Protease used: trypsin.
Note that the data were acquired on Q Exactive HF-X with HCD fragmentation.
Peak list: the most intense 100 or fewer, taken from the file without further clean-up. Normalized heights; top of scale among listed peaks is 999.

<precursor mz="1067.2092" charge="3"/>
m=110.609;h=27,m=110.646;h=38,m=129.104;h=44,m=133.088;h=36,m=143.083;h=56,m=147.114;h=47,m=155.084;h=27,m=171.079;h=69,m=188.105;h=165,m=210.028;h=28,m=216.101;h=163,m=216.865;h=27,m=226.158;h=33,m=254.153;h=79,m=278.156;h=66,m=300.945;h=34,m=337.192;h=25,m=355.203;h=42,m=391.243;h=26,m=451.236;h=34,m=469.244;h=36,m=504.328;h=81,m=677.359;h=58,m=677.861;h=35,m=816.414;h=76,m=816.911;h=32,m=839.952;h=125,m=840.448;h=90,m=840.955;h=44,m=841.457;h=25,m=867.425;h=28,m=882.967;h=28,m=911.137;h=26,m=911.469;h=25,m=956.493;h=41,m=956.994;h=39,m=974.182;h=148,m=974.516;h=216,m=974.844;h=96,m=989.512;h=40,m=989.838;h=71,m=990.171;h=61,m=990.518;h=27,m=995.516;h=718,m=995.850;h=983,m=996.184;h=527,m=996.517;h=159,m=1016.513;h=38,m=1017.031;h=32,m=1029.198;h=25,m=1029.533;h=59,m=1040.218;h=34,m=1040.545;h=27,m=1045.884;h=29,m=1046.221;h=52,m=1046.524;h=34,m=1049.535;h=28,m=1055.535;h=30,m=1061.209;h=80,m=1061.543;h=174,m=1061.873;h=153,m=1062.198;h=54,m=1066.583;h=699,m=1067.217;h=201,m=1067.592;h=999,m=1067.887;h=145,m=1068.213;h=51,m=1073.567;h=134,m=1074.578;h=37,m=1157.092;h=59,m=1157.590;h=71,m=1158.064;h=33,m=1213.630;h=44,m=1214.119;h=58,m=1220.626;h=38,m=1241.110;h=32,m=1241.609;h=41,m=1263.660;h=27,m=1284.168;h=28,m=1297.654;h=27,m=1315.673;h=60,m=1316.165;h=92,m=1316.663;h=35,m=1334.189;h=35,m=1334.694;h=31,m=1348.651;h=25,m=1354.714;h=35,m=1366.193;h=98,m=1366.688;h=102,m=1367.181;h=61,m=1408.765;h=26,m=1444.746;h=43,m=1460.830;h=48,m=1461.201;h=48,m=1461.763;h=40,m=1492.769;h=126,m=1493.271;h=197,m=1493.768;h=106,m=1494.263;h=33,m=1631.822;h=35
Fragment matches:
y1 +K 147.114
y2 +M 278.156
y3 +L 391.243
y4 +L 504.328
y9 1073.567
y14 1631.822
y14(2+) 816.414
y19(2+) 1016.513
y22(2+) +GSH 1157.092
y23(2+) +L 1213.630
y25(2+) +GF 1315.673
y26(2+) +T 1366.193
y29(2+) +PGV 1492.769
y29(3+) 995.516
y30(3+) +T 1029.198
b2 +NT 216.101
b5 +PGV 469.244
b27(2+) 1348.651
y1-H2O 129.104
y26-CH4SO(2+) 1334.189
b5-H2O 451.236
a2 188.105
precursor-CH4SO(3+) 1045.884
precursor-H2O(3+) 1061.209
precursor-NH3(3+) 1061.543
precursor(3+) 1067.217
PGV internal 254.153
TPGV internal 355.203
y14(2+) iso1 816.911
y29(3+) iso1 995.850
y29(3+) iso2 996.184
y29(3+) iso3 996.517
y30(3+) iso1 1029.533
precursor-CH4SO(3+) iso1 1046.221
precursor-NH3(3+) iso1 1061.873
y9 iso1 1074.578
y22(2+) iso1 1157.590
y25(2+) iso1 1316.165
y25(2+) iso2 1316.663
y26-CH4SO(2+) iso1 1334.694
y26(2+) iso1 1366.688
y26(2+) iso2 1367.181
y29(2+) iso1 1493.271
y29(2+) iso2 1493.768
y29(2+) iso3 1494.263
Sequences that fit:
- NTPGVTGFLGSHGAGSKPNSLM[Oxidation]PEEVDLLMK (confidence 99%)
Mods: oxidation on M22 | Intensity explained: 56% | Backbone bonds with an ion: 13 of 30 | Observed mass: 3198.606 Da | Stretches of unproven order: P3-V5, G7-F8, G10-H12, G13-K17, P18-M22, P23-D27